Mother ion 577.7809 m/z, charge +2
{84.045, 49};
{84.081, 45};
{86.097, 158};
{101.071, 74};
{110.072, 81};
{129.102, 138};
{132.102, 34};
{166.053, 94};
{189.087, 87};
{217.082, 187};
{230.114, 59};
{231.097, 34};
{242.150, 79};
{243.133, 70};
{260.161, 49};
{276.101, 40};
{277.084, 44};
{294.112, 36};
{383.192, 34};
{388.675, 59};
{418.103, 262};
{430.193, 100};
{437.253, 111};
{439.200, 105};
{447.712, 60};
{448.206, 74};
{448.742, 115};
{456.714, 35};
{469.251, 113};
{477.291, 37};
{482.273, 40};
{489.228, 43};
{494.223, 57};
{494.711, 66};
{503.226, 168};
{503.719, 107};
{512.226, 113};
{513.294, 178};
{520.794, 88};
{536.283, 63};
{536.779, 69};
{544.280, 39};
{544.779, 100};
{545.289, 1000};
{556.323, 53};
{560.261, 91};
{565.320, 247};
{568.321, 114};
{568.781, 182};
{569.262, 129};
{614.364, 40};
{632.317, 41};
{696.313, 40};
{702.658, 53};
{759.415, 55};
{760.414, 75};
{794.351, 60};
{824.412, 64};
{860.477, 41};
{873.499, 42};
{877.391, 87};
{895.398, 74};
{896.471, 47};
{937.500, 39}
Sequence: EEHRNQTQL
Match confidence: almost certain
Modifications: none
Elemental formula: C46H75N17O18
Theoretical neutral mass: 1153.5476 Da
Precursor error: -0.3 ppm
Intensity explained: 32%
Cleavages seen: 5 of 8
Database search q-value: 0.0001
Source protein: Serine/threonine-protein kinase 10 (STK10, O94804)
Location: 575-583
Organism: Homo sapiens
Residues the ladder does not order: R4-Q6
Annotated peaks:
| m/z | ion |
|---|---|
| 132.10 | y1 |
| 260.16 | y2 |
| 759.42 | y6 |
| 896.47 | y7 |
| 448.74 | y7++ |
| 794.35 | b6 |
| 895.40 | b7 |
| 448.21 | b7++ |
| 512.23 | b8++ |
| 242.15 | y2-H2O |
| 243.13 | y2-NH3 |
| 388.68 | b6-H2O++ |
| 877.39 | b7-H2O |
| 439.20 | b7-H2O++ |
| 503.23 | b8-H2O++ |
| 503.72 | b8-NH3++ |
| 231.10 | a2 |
| 568.78 | p-H2O++ |
| 569.26 | p-NH3++ |
| 84.05 | immonium E-H2O |
| 86.10 | immonium L/I |
| 101.07 | immonium Q |
| 110.07 | immonium H |

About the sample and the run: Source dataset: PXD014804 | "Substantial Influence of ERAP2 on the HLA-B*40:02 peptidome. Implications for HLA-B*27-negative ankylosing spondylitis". The sample is from Homo sapiens. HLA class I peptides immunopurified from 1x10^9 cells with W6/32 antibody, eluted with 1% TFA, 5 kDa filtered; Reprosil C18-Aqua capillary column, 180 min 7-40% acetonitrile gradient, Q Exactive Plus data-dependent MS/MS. Conditions of this sample: strain: HMy2.C1R transfected with HLA-B*40:02; material: B lymphoblastoid cells; extract: HLA class I-bound peptides (W6/32 immunoaffinity, acid elution). The peptides were measured without protease digestion. Fragmentation | HCD.